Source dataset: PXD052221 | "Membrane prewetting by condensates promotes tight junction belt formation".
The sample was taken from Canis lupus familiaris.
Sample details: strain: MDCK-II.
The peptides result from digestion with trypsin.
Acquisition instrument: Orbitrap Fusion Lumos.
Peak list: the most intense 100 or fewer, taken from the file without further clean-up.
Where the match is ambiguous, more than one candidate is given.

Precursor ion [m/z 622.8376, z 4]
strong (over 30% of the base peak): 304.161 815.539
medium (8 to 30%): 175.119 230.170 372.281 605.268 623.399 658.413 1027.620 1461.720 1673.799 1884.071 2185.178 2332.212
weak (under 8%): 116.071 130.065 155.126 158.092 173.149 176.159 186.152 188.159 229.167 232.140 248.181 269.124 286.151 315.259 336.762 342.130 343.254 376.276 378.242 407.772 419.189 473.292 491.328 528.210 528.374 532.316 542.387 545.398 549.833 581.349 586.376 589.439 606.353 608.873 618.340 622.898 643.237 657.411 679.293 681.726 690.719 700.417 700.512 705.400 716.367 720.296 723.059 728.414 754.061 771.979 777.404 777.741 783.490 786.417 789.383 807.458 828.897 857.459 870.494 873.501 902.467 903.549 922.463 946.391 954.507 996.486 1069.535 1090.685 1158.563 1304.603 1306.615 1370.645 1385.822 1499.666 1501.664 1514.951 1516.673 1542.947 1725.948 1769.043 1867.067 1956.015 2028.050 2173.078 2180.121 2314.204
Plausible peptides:
* (+229.16)-IK(+229.16)DPDASK(+229.16)PEDWDER: firm
Chemical formula: C101[13C]12H177N24[15N]3O35 | Calculated monoisotopic mass: 2487.3214 Da | Precursor error: -0.0 ppm | Neutral mass: 2487.321 Da | Order not shown by the fragments: P4-D5, S7-K8, P9-E10
Peak labels: 815.539: b3; 304.161: y2; 230.170: tag ion; 1673.799: y12; 2185.178: b13; 1027.620: b5; 605.268: y4; 175.119: y1; 1461.720: y10; 1884.071: b11; 946.391: y7; 343.254: b1; 1542.947: b8; 728.414: internal PDASK(+229.16); 473.292: internal K(+229.16)D; 315.259: a1; 549.833: b6++; 720.296: y5; 342.130: internal PED; 286.151: y2-H2O; 1514.951: a8; 158.092: y1-NH3; 643.237: internal PEDWD; 1769.043: b10; 2314.204: b14; 700.512: b2; 771.979: b8++; 828.897: y12-NH3++; 690.719: b12+++; 419.189: y3; 528.210: internal PEDW; 618.340: p-H2O++++